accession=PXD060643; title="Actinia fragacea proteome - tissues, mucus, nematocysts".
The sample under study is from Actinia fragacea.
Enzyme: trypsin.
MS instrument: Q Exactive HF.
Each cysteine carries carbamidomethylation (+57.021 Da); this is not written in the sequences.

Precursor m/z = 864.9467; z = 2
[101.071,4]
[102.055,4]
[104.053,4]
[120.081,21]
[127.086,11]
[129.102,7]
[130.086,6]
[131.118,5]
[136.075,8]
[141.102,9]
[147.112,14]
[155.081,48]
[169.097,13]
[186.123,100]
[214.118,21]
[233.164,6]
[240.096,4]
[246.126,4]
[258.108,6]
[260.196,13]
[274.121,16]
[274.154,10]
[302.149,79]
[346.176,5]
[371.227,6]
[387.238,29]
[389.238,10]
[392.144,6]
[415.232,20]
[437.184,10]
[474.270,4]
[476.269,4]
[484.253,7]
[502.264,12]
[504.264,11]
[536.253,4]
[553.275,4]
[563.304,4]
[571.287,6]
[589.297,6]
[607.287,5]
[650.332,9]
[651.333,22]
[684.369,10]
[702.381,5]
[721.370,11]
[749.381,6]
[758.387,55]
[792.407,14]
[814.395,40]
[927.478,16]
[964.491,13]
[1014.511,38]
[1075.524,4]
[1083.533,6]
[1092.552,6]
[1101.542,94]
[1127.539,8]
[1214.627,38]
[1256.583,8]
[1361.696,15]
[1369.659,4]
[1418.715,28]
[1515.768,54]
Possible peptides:
#1 NVPGFLSSIYFDELK 99%
PTMs: none
Precursor mass error: +1.0 ppm
Cleavages seen: 13 of 14
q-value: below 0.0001
Order not fixed by the main ion series: N1-V2
Identified fragments:
[101.071,4] ?
[102.055,4] imm. E
[104.053,4] ?
[120.081,21] imm. F
[127.086,11] int. PG-CO
[129.102,7] y1-H2O
[130.086,6] y1-NH3
[131.118,5] ?
[136.075,8] imm. Y
[141.102,9] ?
[147.112,14] y1
[155.081,48] int. PG
[169.097,13] ?
[186.123,100] a2
[214.118,21] b2
[233.164,6] ?
[240.096,4] ?
[246.126,4] ?
[258.108,6] ?
[260.196,13] y2
[274.121,16] ?
[274.154,10] ?
[302.149,79] int. PGF
[346.176,5] ?
[371.227,6] y3-H2O
[387.238,29] ?
[389.238,10] y3
[392.144,6] int. FDE
[415.232,20] int. PGFL
[437.184,10] ?
[474.270,4] ?
[476.269,4] ?
[484.253,7] ?
[502.264,12] int. PGFLS
[504.264,11] y4
[536.253,4] ?
[553.275,4] ?
[563.304,4] ?
[571.287,6] ?
[589.297,6] int. PGFLSS
[607.287,5] ?
[650.332,9] ?
[651.333,22] y5
[684.369,10] ?
[702.381,5] ?
[721.370,11] ?
[749.381,6] y13-H2O 2+
[758.387,55] y13 2+
[792.407,14] ?
[814.395,40] y6
[927.478,16] y7
[964.491,13] ?
[1014.511,38] y8
[1075.524,4] ?
[1083.533,6] y9-H2O
[1092.552,6] ?
[1101.542,94] y9
[1127.539,8] ?
[1214.627,38] y10
[1256.583,8] ?
[1361.696,15] y11
[1369.659,4] ?
[1418.715,28] y12
[1515.768,54] y13
Likely co-fragmented peptide: LCYVALDFEQEMQTAAASSSLEK/3 at m/z 864.40, with b2 274.121, b3 437.184, y4 476.269, b4 536.253, y5 563.304, b5 607.287, y6 650.332, y7 721.370, y8 792.407, y10 964.491, y11 1092.552